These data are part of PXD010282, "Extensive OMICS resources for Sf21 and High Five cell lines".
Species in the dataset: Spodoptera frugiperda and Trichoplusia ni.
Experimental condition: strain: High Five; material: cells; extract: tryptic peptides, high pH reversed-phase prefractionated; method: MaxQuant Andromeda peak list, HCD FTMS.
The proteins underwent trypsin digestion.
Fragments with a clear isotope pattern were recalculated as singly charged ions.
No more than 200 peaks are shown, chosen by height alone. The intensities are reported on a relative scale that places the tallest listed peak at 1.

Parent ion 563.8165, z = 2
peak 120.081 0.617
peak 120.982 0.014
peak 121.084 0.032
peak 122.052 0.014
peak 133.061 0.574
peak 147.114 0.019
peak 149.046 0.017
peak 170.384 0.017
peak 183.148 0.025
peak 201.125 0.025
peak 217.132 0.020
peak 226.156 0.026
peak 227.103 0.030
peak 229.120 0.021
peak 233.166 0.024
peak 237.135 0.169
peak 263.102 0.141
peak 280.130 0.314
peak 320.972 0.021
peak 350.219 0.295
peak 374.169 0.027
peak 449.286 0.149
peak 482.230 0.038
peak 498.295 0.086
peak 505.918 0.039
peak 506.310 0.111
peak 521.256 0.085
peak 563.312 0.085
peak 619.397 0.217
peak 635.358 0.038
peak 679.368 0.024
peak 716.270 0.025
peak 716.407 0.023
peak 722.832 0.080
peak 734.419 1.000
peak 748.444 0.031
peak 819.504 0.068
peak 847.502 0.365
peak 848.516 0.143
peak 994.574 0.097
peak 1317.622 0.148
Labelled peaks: 133.061: y1 | 280.130: y2 | 237.135: b2 | 350.219: b3 | 449.286: b4 | 506.310: b5 | 619.397: b6 | 734.419: b7 | 847.502: b8 | 994.574: b9 | 263.102: y2-NH3 | 716.407: b7-H2O | 819.504: a8 | 201.125: internal ID-CO | 229.120: internal ID | 120.081: immonium F | 121.084: immonium F M+1
Likeliest peptide: VHLVGIDIFN
Posterior probability: 0.99
PTMs: none
Theoretical neutral mass: 1125.6182 Da
Mass error: +0.2 ppm
Backbone bonds with an ion: 8 of 9
Organism: Spodoptera frugiperda
Neutral mass: 1125.618 Da